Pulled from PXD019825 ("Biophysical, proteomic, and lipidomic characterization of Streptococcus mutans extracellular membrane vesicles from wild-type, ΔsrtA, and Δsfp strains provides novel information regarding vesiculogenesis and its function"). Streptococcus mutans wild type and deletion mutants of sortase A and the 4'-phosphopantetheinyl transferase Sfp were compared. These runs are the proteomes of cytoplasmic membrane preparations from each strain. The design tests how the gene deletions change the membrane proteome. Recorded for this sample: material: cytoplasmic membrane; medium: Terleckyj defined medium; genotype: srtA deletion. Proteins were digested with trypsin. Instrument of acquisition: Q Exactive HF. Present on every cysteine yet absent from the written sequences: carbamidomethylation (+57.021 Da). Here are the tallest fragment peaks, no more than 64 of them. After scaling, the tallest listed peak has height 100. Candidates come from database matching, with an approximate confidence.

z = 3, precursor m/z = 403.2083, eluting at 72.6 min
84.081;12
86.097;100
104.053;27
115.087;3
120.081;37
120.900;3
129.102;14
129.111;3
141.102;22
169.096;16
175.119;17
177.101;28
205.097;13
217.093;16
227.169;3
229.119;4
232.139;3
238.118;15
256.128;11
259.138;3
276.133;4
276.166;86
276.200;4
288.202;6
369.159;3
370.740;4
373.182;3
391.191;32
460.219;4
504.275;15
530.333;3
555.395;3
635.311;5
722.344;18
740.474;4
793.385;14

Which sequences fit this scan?
GFIPASMIDTR
Assignment confidence: 0.99

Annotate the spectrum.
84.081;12 ?
86.097;100 imm. L/I
104.053;27 imm. M
115.087;3 ?
120.081;37 imm. F
120.900;3 ?
129.102;14 ?
129.111;3 imm. R
141.102;22 int. PA-CO
169.096;16 int. PA
175.119;17 y1
177.101;28 a2
205.097;13 b2
217.093;16 ?
227.169;3 ?
229.119;4 int. ID
232.139;3 ?
238.118;15 int. PAS-H2O
256.128;11 int. PAS
259.138;3 y2-NH3
276.133;4 ?
276.166;86 y2
276.200;4 ?
288.202;6 ?
369.159;3 ?
370.740;4 ?
373.182;3 y3-H2O
391.191;32 y3
460.219;4 ?
504.275;15 y4
530.333;3 ?
555.395;3 ?
635.311;5 y5
722.344;18 y6
740.474;4 ?
793.385;14 y7

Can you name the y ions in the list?
y1, y2, y3, y4, y5, y6 and y7.

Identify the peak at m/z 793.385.
The peak at m/z 793.385 is assigned to y7, which represents the last 7 residues (ASMIDTR), charge 1+.

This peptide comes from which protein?
30S ribosomal protein S1 (rpsA, A0AAX1K3H4), residues 131 to 141.